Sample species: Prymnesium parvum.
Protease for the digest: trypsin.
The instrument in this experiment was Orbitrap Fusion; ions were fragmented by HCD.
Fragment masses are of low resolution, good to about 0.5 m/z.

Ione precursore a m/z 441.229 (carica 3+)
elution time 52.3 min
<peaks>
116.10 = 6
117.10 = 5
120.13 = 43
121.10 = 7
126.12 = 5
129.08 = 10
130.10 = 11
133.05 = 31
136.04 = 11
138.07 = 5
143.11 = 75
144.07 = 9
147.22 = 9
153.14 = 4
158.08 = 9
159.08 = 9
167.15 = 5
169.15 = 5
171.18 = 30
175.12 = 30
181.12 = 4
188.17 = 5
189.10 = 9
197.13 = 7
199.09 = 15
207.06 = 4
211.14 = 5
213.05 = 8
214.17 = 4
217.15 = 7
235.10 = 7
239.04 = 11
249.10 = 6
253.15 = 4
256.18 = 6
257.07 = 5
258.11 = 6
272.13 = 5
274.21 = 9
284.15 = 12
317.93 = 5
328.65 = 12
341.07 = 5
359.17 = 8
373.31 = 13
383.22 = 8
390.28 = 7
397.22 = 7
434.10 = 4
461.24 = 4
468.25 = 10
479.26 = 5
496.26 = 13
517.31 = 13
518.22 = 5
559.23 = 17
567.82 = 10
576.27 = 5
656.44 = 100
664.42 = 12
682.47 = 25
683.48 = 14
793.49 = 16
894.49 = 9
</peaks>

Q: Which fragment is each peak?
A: 175.12 y1 +R, 274.21 y2 +V, 373.31 y3 +V, 656.44 y5 +PW, 328.65 y5++, 793.49 y6 +H, 397.22 y6++, 894.49 y7 +T, 496.26 y8++ +P, 576.27 y9++ +C[+57.0215], 171.18 b2 +AV, 158.08 y1-NH3, 153.14 b2-H2O, 143.11 a2

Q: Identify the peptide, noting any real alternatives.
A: AVC[+57.0215]PTHPWVVR, 99%

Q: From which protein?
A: Coatomer subunit epsilon (AB1Y20_017962, A0AB34JQQ5), residues 264 to 274.

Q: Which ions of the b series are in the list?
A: b2.

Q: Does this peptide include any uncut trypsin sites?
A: No, none.